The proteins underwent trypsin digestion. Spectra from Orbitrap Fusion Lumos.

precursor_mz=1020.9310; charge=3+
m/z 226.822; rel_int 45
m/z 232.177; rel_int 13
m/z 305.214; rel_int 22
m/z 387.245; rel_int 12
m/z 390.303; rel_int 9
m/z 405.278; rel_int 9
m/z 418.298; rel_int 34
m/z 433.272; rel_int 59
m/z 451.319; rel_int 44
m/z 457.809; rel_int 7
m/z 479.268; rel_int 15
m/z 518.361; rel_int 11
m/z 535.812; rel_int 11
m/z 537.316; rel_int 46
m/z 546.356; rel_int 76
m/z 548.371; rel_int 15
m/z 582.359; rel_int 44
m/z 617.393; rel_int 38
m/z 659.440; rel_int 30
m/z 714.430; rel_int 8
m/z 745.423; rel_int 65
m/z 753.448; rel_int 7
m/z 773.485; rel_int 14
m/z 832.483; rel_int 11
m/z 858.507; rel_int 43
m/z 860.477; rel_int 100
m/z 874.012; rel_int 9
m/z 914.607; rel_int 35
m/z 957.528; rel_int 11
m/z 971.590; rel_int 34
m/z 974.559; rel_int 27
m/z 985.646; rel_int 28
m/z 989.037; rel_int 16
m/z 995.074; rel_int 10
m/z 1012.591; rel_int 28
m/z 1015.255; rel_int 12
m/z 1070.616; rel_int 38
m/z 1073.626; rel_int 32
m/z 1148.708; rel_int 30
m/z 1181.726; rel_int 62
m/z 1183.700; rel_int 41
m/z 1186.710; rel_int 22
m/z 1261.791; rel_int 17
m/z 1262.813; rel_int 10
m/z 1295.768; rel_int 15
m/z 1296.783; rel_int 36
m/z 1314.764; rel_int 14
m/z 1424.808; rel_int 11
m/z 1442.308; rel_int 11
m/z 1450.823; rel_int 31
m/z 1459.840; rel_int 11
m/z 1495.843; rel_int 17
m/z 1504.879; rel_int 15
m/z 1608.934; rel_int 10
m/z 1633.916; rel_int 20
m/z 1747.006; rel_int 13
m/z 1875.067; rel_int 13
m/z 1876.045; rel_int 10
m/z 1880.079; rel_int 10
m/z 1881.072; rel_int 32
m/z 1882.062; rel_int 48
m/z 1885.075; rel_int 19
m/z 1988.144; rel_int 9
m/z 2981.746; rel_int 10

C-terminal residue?
The residue is lysine (K).

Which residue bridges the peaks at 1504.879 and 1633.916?
Between the peaks lies a gap of 129.037, matching glutamate (E), for which the residue mass is 129.043.

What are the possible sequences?
[TMTpro]-LQINSNVLQIENELYAPIRPK[TMTpro] (prob. 99%)

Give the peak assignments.
* 305.214 = whole tag
* 390.303 = a1
* 418.298 = b1
* 451.319 = y1
* 457.809 = y5^2
* 518.361 = a2
* 546.356 = b2
* 548.371 = y2
* 659.440 = b3
* 773.485 = b4
* 874.012 = y12^2
* 914.607 = y5
* 957.528 = b6-17
* 974.559 = b6
* 985.646 = y6
* 1015.255 = precursor-17^3
* 1073.626 = b7
* 1148.708 = y7
* 1186.710 = b8
* 1261.791 = y8
* 1314.764 = b9
* 1504.879 = y10
* 1633.916 = y11
* 1747.006 = y12
* 1875.067 = y13
* 1988.144 = y14
Likely interfering peptide: [TMTpro]-QIAENPILLYMK[TMTpro], charge 2, m/z 1021.10; its peaks: y2 582.359, b3 617.393, y3 745.423, y4 858.507, b5 860.477, y5 971.590, b7 1070.616, y7 1181.726, b8 1183.700, y8 1295.768, b9 1296.783, y9 1424.808, b10 1459.840, y10 1495.843, y11 1608.934